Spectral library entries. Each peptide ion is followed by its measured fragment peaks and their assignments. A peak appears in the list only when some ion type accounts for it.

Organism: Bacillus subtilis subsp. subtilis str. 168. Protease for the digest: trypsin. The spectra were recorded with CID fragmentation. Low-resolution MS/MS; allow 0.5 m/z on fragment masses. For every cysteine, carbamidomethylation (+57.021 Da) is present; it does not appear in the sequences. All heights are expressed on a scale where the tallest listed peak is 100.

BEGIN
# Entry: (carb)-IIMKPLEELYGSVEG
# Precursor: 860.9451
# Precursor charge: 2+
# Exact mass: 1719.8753
m/e	abundance [%]	assignment
529.4	30	b4+
611.5	27	y6+
724.6	28	y7+
782.9	94	y14++
823.6	100	b14++
1110.7	74	b9+
1192.8	34	y11+
1273.9	47	b10+
1417.9	25	b12+
END
Match confidence: 90%